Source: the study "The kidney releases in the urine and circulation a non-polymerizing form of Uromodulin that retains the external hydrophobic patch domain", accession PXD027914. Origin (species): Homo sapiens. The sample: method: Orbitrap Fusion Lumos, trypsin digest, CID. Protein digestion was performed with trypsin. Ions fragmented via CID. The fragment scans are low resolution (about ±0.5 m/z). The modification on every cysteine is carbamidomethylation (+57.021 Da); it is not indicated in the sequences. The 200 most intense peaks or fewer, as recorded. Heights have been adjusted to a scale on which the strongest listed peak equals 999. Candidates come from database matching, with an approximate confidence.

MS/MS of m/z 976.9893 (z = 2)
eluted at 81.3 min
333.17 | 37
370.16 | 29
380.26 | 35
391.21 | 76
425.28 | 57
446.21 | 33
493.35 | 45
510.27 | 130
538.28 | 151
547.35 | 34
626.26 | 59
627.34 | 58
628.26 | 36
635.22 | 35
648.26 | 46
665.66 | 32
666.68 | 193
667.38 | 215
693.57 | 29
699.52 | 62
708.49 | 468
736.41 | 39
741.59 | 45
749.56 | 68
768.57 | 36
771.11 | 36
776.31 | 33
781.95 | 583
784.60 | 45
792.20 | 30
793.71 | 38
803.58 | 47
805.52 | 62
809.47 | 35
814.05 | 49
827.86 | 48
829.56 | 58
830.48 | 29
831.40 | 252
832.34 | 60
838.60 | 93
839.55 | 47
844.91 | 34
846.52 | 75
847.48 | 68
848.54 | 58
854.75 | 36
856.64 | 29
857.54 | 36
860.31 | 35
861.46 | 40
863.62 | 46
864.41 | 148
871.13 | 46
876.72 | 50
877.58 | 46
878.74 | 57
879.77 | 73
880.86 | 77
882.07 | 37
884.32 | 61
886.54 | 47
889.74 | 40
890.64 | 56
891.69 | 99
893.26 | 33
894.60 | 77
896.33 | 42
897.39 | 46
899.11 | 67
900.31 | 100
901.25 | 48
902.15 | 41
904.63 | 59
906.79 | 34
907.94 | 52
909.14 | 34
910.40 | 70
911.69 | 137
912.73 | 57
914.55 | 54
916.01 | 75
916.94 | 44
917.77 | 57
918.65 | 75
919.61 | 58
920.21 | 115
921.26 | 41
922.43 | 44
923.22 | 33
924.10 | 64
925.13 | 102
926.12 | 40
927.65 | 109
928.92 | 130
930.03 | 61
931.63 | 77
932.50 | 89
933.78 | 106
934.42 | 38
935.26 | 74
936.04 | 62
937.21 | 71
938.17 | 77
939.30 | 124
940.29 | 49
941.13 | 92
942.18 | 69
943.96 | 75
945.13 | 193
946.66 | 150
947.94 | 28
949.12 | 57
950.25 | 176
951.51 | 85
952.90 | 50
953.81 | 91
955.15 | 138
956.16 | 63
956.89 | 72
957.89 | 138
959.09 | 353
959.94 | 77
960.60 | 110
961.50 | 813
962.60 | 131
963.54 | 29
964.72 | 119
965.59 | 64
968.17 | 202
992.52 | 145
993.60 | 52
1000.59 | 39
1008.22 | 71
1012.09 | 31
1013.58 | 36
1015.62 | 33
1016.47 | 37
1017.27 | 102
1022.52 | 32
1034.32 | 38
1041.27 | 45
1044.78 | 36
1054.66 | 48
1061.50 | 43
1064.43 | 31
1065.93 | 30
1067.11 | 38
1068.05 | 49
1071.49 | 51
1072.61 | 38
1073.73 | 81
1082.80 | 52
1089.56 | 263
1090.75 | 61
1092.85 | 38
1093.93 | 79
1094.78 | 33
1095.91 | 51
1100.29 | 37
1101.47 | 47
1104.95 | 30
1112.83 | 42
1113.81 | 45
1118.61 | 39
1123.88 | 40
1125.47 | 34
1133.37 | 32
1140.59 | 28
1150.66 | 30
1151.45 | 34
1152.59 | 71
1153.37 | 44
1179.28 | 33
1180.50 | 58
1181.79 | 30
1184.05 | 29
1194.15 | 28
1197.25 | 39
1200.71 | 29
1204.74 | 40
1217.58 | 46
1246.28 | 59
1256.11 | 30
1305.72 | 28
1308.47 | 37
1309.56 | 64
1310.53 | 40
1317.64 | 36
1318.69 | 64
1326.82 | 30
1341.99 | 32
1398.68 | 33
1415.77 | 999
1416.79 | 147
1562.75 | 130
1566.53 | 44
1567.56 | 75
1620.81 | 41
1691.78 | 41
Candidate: GGYIFPTQQPN[+0.9840]TTTLASR
Posterior probability: 85%
Lower-ranked matches: anything else (confidence 15%)
Modifications: deamidation on N11 | Formula: C86H133N23O29 | Monoisotopic mass: 1951.9640 Da | Matched intensity: 32% | Cleavages seen: 11 of 17 | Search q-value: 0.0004 | Measured neutral mass: 1951.964 Da
Annotated peaks: 333.17 y3, 446.21 y4, 547.35 y5, 961.50 y9, 1217.58 y11, 1318.69 y12, 1415.77 y13, 708.49 y13(2+), 1562.75 y14, 781.95 y14(2+), 838.60 y15(2+), 920.21 y16(2+), 391.21 b4, 538.28 b5, 736.41 b7, 992.52 b9, 1620.81 b15, 1691.78 b16, 1398.68 y13-17, 510.27 a5, 864.41 y8 or b8, 1089.56 y10 or b10, 968.17 parent-18(2+), 962.60 y9+i, 993.60 b9+i, 1416.79 y13+i